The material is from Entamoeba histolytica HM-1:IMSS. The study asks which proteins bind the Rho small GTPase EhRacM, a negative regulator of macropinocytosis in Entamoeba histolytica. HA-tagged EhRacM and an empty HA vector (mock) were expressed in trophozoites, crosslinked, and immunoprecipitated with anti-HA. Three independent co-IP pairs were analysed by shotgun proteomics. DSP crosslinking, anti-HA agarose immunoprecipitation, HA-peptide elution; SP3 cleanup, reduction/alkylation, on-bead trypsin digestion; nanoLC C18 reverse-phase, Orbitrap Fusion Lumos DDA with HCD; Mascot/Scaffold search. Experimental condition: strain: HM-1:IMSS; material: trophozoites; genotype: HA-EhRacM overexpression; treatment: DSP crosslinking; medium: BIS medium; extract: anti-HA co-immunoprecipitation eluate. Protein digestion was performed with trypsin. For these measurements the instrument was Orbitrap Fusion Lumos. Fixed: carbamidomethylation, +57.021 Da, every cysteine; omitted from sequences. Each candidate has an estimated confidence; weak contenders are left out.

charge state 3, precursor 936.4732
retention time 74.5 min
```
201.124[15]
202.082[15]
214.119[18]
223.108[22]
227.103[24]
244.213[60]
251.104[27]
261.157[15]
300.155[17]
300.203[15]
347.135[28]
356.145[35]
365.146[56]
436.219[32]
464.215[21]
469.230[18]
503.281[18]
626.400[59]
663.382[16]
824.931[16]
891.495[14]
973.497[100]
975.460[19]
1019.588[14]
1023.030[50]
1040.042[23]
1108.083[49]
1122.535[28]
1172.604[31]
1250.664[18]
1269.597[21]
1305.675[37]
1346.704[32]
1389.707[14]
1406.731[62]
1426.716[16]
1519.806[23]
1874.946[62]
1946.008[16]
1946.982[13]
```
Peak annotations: y5 at 663.382 | y7 at 891.495 | y8 at 1019.588 | y11 at 1305.675 | y12 at 1406.731 | y13 at 1519.806 | y14(2+) at 824.931 | y16 at 1874.946 | y17(2+) at 973.497 | y18(2+) at 1023.030 | y20(2+) at 1108.083 | y21(2+) at 1172.604 | b2 at 251.104 | b3 at 365.146 | b4 at 464.215 | y12-NH3 at 1389.707 | b3-H2O at 347.135 | a2 at 223.108 | a4 at 436.219 | int SN at 202.082 | int NV at 214.119 | int PE at 227.103 | int EGI at 300.155 | int PEE at 356.145 | int PEEI at 469.230
Best hit: YSNVEGIVAPEEITGNDKEVFILDR, secure
PTMs: none | Theoretical neutral mass: 2806.4025 Da | Precursor error: -1.7 ppm | Share of listed intensity explained: 68% | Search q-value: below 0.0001 | Protein's organism: Entamoeba histolytica | Neutral mass: 2806.398 Da | Residues the ladder does not order: Y1-S2, G6-I7, P10-E11, G15-D17, E19-V20, F21-R25